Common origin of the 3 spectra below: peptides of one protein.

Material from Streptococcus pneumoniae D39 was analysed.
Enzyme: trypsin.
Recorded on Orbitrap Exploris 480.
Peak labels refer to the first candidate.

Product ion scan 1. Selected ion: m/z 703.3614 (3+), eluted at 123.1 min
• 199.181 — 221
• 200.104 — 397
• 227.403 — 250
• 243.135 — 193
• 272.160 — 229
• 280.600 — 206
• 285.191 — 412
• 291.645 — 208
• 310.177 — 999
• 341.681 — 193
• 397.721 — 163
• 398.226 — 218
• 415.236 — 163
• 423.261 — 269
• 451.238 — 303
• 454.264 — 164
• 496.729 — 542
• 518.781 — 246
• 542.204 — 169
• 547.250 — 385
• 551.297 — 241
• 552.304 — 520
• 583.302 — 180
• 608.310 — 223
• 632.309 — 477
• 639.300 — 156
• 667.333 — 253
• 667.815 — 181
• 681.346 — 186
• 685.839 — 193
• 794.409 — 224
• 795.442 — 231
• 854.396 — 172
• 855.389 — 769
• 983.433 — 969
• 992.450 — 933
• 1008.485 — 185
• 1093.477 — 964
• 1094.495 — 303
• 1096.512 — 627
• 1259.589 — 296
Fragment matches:
mz,ion
199.18,a2
200.10,int(AAG)
243.14,int(LE)
272.16,int(VTA)
310.18,y2
423.26,y3
496.73,y8++
547.25,y9++
552.30,y4
632.31,y11++
667.33,y5
667.82,y12++
794.41,y15-H2O++
855.39,y7
992.45,y8
1093.48,y9
Best hit: LLEFVTAAGITHGMDELYK - confident, 99%

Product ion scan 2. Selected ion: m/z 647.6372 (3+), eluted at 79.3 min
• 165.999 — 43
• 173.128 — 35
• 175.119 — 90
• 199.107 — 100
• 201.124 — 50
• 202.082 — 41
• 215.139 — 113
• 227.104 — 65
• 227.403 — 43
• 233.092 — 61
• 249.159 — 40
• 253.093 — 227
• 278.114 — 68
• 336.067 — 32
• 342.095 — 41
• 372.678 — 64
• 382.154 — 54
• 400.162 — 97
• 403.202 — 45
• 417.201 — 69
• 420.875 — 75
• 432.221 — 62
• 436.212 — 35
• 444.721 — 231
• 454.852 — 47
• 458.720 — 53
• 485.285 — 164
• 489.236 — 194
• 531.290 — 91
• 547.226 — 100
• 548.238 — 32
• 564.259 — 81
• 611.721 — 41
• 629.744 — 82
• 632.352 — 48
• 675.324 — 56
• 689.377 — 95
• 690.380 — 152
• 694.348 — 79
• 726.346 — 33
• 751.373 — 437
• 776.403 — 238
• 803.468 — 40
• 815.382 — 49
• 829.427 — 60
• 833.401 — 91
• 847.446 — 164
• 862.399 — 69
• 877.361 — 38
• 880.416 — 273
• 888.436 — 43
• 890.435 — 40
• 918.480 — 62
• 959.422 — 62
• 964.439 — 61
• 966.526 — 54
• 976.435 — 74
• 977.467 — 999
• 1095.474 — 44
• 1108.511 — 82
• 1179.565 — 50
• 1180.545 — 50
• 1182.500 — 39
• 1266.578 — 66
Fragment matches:
mz,ion
175.12,y1
199.11,int(PE-CO)
227.10,int(PE)
253.09,b2
372.68,b6-H2O++
382.15,b3-H2O
400.16,b3
417.20,b7++
432.22,y3
489.24,y8++
531.29,y4
547.23,b4
675.32,b5
694.35,y5
751.37,y6
815.38,b7-H2O
833.40,b7
862.40,y7-H2O
880.42,y7
964.44,b8
977.47,y8
1108.51,y9
1266.58,y11
Best hit: HDFFKSAMPEGYVQER - confident, 99%

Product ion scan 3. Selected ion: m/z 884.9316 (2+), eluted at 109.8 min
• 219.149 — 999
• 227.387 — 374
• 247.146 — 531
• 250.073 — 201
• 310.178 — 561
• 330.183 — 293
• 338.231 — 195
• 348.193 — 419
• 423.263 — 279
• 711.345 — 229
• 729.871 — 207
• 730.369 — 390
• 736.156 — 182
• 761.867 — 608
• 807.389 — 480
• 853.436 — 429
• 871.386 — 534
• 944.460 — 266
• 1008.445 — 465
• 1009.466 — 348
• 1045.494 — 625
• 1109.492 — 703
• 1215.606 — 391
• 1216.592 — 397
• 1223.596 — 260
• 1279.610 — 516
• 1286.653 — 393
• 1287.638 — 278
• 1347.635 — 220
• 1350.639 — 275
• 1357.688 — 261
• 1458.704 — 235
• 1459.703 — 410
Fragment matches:
mz,ion
219.15,a2
247.15,b2
310.18,y2
330.18,b3-H2O
348.19,b3
423.26,y3
711.35,y13++
729.87,y14-CH4SO++
761.87,y14++
807.39,y7-CH4SO
871.39,y7
1008.45,y8
1045.49,y9-CH4SO
1109.49,y9
1215.61,y11-CH4SO
1279.61,y11
1350.64,y12
1357.69,y13-CH4SO
1459.70,b14
Best hit: FVTAAGITHGM[+15.9949]DELYK - confident, 99%

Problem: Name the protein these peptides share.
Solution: Green fluorescent protein (GFP, P42212, Aequorea victoria).

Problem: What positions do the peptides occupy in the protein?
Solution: HDFFKSAMPEGYVQER (81-96), LLEFVTAAGITHGMDELYK (220-238), FVTAAGITHGMDELYK (223-238).

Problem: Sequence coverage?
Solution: Covered: 35 of 238 residues = 15%.